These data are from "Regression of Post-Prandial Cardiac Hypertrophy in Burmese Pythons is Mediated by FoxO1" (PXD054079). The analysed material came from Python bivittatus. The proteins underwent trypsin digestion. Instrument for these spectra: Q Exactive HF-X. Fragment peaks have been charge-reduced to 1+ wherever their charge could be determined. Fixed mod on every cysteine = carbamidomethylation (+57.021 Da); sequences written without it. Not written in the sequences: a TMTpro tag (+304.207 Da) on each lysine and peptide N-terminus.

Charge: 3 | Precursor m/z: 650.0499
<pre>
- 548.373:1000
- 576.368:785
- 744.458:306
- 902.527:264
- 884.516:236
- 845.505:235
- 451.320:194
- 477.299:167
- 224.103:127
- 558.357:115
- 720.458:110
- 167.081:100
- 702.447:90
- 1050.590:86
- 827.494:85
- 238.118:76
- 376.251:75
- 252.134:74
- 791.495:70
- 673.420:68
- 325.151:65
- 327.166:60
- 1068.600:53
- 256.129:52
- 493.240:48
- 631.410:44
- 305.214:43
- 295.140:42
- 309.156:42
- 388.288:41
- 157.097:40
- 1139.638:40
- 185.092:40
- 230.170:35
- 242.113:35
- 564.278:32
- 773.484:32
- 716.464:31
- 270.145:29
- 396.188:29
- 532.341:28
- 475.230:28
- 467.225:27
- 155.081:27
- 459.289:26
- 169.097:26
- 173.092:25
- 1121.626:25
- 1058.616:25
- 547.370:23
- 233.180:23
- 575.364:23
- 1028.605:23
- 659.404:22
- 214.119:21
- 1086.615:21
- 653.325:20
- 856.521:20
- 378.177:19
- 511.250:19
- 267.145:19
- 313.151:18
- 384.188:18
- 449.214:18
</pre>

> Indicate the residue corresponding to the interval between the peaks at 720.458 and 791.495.
The residue mass of alanine (A) is 71.037, which matches the gap of 71.037.

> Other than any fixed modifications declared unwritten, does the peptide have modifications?
No.

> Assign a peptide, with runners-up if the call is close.
1) ATVPATGPSAAATPK	99%

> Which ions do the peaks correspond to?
{"155.081": "int. GP", "157.097": "int. PS-CO", "167.081": "int. PS-H2O", "169.097": "int. PA", "173.092": "int. AT", "185.092": "int. PS", "214.119": "int. AAA", "224.103": "int. GPS-H2O", "238.118": "int. TGP-H2O", "242.113": "int. GPS", "252.134": "int. PAT-H2O", "256.129": "int. TGP", "270.145": "int. PAT", "305.214": "intact tag", "313.151": "int. GPSA", "327.166": "int. PATG", "376.251": "b1", "451.320": "y1", "459.289": "b2-H2O", "477.299": "b2", "511.250": "int. PATGPS", "548.373": "y2", "558.357": "b3-H2O", "576.368": "b3", "631.410": "y3-H2O", "673.420": "b4", "702.447": "y4-H2O", "716.464": "a5", "720.458": "y4", "744.458": "b5", "773.484": "y5-H2O", "791.495": "y5", "827.494": "b6-H2O", "845.505": "b6", "884.516": "b7-H2O", "902.527": "b7", "1028.605": "y8-H2O", "1058.616": "a9", "1068.600": "b9-H2O", "1086.615": "b9", "1139.638": "b10-H2O"}